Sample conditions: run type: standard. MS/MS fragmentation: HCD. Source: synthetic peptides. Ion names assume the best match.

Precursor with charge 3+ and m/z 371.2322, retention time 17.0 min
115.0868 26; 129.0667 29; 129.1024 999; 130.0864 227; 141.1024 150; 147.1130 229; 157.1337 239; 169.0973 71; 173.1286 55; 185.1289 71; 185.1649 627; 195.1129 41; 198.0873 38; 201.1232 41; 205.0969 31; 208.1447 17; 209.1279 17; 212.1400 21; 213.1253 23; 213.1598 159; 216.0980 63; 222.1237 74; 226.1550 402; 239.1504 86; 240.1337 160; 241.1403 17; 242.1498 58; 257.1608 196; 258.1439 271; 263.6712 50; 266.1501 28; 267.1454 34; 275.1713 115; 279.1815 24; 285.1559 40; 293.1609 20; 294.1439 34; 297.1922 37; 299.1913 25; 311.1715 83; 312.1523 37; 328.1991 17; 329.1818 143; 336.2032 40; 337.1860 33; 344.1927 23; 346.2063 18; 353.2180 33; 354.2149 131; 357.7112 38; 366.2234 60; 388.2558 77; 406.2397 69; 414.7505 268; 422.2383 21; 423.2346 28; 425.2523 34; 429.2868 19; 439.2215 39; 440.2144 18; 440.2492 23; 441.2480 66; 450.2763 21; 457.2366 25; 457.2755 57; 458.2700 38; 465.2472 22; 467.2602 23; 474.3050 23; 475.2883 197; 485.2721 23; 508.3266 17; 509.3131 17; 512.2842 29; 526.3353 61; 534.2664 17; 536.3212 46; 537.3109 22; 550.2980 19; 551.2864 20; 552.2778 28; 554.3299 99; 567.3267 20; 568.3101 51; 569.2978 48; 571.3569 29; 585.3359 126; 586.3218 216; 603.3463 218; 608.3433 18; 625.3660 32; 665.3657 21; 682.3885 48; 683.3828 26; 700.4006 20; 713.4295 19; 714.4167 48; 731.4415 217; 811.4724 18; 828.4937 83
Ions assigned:
- y1 +K, 147.1130
- y2 +Q, 275.1713
- y3 +L, 388.2558
- y4 +S, 475.2883
- y5 +Q, 603.3463
- y6 +K, 731.4415
- y6++, 366.2234
- y7 +P, 828.4937
- y7++, 414.7505
- b2 +VL, 213.1598
- y1-H2O, 129.1024
- y1-NH3, 130.0864
- y2-H2O, 257.1608
- y2-NH3, 258.1439
- y4-H2O, 457.2755
- y5-H2O, 585.3359
- y5-NH3, 586.3218
- y6-H2O, 713.4295
- y6-NH3, 714.4167
- y6-NH3++, 357.7112
- y7-NH3, 811.4724
- y7-NH3++, 406.2397
- a2, 185.1649
- int(AP-CO), 141.1024
- int(LA-CO), 157.1337
- int(AP), 169.0973
- int(SL-CO), 173.1286
- int(LA), 185.1289
- int(QS-H2O), 198.0873
- int(SL), 201.1232
- int(QS), 216.0980
- int(PK), 226.1550
- int(LQ), 242.1498
- int(APK), 297.1922
- int(QSL-H2O), 311.1715
- int(QSL), 329.1818
- int(KQS), 344.1927
- int(PKQ), 354.2149
- int(APKQ), 425.2523
- int(PKQS), 441.2480
- int(PKQSL), 554.3299
- int(PKQSLQ), 682.3885
First choice: VLAPKQSLQK
Estimated probability: 99%
Chemical formula: C50H90N14O14
Calculated monoisotopic mass: 1110.6761 Da
Measured neutral mass: 1110.675 Da
Order not fixed by the main ion series: V1-L2